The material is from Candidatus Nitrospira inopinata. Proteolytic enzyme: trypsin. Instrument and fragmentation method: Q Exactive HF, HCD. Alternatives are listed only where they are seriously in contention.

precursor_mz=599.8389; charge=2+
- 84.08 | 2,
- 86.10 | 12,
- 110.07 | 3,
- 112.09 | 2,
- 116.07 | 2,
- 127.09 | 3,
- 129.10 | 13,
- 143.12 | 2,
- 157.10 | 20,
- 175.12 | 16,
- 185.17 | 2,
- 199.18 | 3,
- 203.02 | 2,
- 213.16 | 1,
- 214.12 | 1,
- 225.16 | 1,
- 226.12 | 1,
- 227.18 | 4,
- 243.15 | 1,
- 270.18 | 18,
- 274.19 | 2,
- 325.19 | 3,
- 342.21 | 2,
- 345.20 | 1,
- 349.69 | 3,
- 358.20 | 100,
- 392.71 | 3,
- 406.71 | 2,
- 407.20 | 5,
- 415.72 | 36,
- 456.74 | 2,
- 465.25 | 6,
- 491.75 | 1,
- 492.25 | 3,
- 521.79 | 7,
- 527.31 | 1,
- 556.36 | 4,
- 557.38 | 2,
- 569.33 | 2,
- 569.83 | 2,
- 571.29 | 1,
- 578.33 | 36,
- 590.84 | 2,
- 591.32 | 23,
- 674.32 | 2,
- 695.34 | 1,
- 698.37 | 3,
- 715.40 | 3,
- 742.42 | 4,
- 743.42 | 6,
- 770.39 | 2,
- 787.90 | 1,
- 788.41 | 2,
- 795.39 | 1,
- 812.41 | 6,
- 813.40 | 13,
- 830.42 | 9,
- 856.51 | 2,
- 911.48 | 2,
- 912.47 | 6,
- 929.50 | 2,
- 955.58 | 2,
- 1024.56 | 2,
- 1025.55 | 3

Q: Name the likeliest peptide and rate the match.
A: (carb)-ILVDGNNRVR
ID confidence: probable, 90%

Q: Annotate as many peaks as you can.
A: y6²⁺ = 358.20 | y7²⁺ = 415.72 | precursor-NH3²⁺ = 591.32 | b1 = 157.10 | b2 = 270.18 | y1 = 175.12 | y7-NH3 = 813.40 | a1 = 129.10 | immonium L/I = 86.10 | y7 = 830.42 | y9²⁺ = 521.79 | y8²⁺ = 465.25 | y7-H2O = 812.41 | y8-NH3 = 912.47 | y7-NH3²⁺ = 407.20 | y6 = 715.40 | y6-NH3²⁺ = 349.69 | y9-NH3 = 1025.55 | y6-NH3 = 698.37 | y8 = 929.50 | y2 = 274.19 | y7-H2O²⁺ = 406.71 | int LV-CO = 185.17 | y8-H2O = 911.48 | immonium R-NH3 = 112.09 | b9 = 1024.56 | y8-NH3²⁺ = 456.74 | precursor-H2O²⁺ = 590.84 | int LV = 213.16 | y4-NH3 = 527.31

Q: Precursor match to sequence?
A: The theoretical m/z is 599.8362, which gives an error of +4.5 ppm.

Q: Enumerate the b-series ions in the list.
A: b1, b2 and b9.

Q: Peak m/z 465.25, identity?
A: At m/z 465.25 the ion is y8²⁺, which denotes the last 8 residues (VDGNNRVR), charge 2+.